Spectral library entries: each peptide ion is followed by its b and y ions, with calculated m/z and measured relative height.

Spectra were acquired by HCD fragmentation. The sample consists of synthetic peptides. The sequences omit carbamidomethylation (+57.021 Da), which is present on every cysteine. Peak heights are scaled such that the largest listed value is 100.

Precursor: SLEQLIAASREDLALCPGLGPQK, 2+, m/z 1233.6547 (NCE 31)
201.123 3 b2
330.166 4 b3
372.224 31 y3
429.246 68 y4
458.225 10 b4
542.330 13 y5
571.309 13 b5
599.351 8 y6
684.393 4 b6
696.404 100 y7
749.399 3 b14(2+)
856.435 35 y8
856.443 35 y16(2+)
891.962 6 y17(2+)
948.504 7 y18(2+)
969.519 13 y9
1040.556 10 y10
1069.075 13 y20(2+)
1069.600 12 b10
1133.597 4 y21(2+)
1153.640 17 y11
1198.643 5 b11
1313.670 24 b12
1426.754 9 b13
1497.791 15 b14
1610.875 24 b15
1640.842 8 y15
1711.880 9 y16
1770.906 43 b16
1782.917 12 y17
1896.001 3 y18
1924.980 7 b18

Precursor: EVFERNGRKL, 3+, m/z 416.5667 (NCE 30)
132.102 28 y1
229.118 8 b2
260.197 4 y2
372.235 12 y6(2+)
436.757 28 y7(2+)
510.291 100 y8(2+)
558.799 12 b9(2+)
559.825 9 y9(2+)

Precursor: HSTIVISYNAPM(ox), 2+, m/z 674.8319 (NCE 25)
166.053 7 y1
263.106 100 y2
334.143 2 y3
439.230 1 b4
538.298 2 b5
543.783 1 b10(2+)
651.382 2 b6
698.281 1 y6
738.414 1 b7
811.365 1 y7
1015.521 1 b9
1086.558 9 b10

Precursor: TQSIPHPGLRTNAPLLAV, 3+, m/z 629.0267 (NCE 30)
118.086 34 y1
189.123 48 y2
230.114 29 b2
317.146 14 b3
409.711 6 b8(2+)
651.849 4 b12(2+)
664.341 12 b6
687.368 44 b13(2+)
728.425 8 y14(2+)
735.894 15 b14(2+)
761.394 6 b7
792.436 100 b15(2+)
828.483 9 y16(2+)
848.978 45 b16(2+)
884.497 20 b17(2+)
1221.731 10 y12

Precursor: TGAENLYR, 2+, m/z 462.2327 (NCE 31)
159.076 90 b2
175.119 24 y1
230.114 27 b3
283.158 1 y4(2+)
338.182 44 y2
347.680 1 y5(2+)
359.156 6 b4
383.198 3 y6(2+)
411.709 1 y7(2+)
451.266 25 y3
473.199 2 b5
565.309 85 y4
586.283 2 b6
694.352 100 y5
765.389 95 y6
822.410 100 y7

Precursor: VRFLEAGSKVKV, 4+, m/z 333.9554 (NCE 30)
118.086 20 y1
246.181 25 y2
256.177 100 b2
280.692 12 y5(2+)
309.203 26 y6(2+)
344.721 22 y7(2+)
345.250 6 y3
403.245 75 b3
405.912 9 b11(3+)
473.345 5 y4
516.329 31 b4
560.377 9 y5
617.398 30 y6
688.435 13 y7

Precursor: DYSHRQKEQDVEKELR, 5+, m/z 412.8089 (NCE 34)
144.605 2 y2(2+)
175.119 88 y1
273.174 11 y4(2+)
279.098 6 b2
288.203 100 y2
337.695 7 y5(2+)
387.229 26 y6(2+)
417.246 94 y3
444.743 10 y7(2+)
508.772 6 y8(2+)
519.950 11 y12(3+)
545.341 48 y4
565.636 14 y13(3+)
573.293 5 y9(2+)
586.776 10 b9(2+)
594.647 12 y14(3+)
644.289 11 b10(2+)
674.383 28 y5
888.479 3 y7

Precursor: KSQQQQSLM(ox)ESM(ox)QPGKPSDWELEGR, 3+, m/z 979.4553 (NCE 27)
216.134 4 b2
232.140 17 y2
361.183 4 y3
472.251 5 b4
474.267 8 y4
544.754 6 y9(2+)
600.310 9 b5
603.310 5 y5
608.801 5 y10(2+)
646.301 4 b11(2+)
685.839 45 y12(2+)
728.369 8 b6
789.389 30 y6
815.401 4 b7
866.902 12 y15(2+)
924.933 10 b16(2+)
928.485 13 b8
931.423 15 y16(2+)
973.459 26 b17(2+)
1004.941 6 y17(2+)
1061.483 6 y18(2+)
1074.488 12 b19(2+)
1075.520 15 b9
1088.501 100 y9
1104.999 12 y19(2+)
1169.028 8 y20(2+)
1204.563 7 b10
1233.057 8 y21(2+)
1273.617 8 y11
1288.591 4 b22(2+)
1297.087 6 y22(2+)
1353.113 5 b23(2+)
1370.670 44 y12
1404.632 3 y24(2+)
1438.630 8 b12
1566.689 16 b13

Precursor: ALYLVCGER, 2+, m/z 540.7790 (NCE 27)
175.119 4 y1
185.128 27 b2
261.110 1 y4(2+)
304.162 1 y2
310.645 4 y5(2+)
348.192 42 b3
361.183 11 y3
367.187 3 y6(2+)
448.718 25 y7(2+)
461.276 12 b4
505.260 2 y8(2+)
521.214 57 y4
560.344 3 b5
620.282 100 y5
720.375 1 b6
733.366 69 y6
896.429 79 y7
906.439 1 b8
1009.514 1 y8